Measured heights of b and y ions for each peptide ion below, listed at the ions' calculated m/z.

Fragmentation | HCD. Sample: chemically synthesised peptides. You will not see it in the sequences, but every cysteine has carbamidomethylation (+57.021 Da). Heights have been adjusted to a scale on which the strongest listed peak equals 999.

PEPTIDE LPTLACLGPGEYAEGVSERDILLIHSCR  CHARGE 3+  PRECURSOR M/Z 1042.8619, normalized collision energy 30
175.119/263 "y1" | 211.144/132 "b2" | 312.192/205 "b3" | 425.276/93 "b4" | 496.313/65 "b5" | 656.344/119 "b6" | 827.938/132 "y14 2+" | 1009.510/104 "y17 2+" | 1011.577/94 "y8" | 1102.542/83 "y19 2+" |
1151.068/465 "y20 2+" | 1179.579/999 "y21 2+" | 1236.121/253 "y22 2+" | 1316.136/383 "y23 2+" | 1351.655/376 "y24 2+" | 1408.197/120 "y25 2+" | 1458.721/109 "y26 2+"

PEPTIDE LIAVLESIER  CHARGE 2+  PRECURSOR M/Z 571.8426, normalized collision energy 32
175.119/59 "y1" | 227.175/325 "b2" | 298.213/234 "b3" | 304.162/18 "y2" | 373.706/15 "y6 2+" | 397.281/53 "b4" | 417.246/16 "y3" | 423.240/2 "y7 2+" | 504.278/122 "y4" | 510.365/4 "b5" |
515.301/2 "y9 2+" | 633.320/223 "y5" | 746.404/458 "y6" | 845.473/250 "y7" | 916.510/999 "y8" | 1029.594/44 "y9"

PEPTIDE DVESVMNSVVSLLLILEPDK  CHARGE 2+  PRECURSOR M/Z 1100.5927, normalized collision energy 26
215.103/122 "b2" | 344.145/243 "b3" | 359.193/898 "y3" | 431.177/265 "b4" | 488.235/722 "y4" | 530.246/261 "b5" | 601.319/871 "y5" | 714.403/365 "y6" | 827.487/437 "y7" | 862.361/116 "b8" |
940.571/320 "y8" | 1053.655/282 "y9" | 1140.688/805 "y10" | 1239.756/999 "y11" | 1338.824/467 "y12" | 1539.899/512 "y14" | 1670.940/442 "y15"

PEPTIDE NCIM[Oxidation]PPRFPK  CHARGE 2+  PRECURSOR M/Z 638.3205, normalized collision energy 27
147.113/28 "y1" | 244.166/97 "y2" | 275.081/379 "b2" | 388.165/346 "b3" | 391.234/37 "y3" | 444.742/33 "y7 2+" | 501.284/93 "y8 2+" | 516.741/32 "b8 2+" | 535.200/359 "b4" | 581.299/114 "y9 2+" |
644.388/49 "y5" | 741.441/999 "y6" | 885.407/27 "b7" | 888.476/350 "y7" | 1001.560/188 "y8" | 1032.475/65 "b8"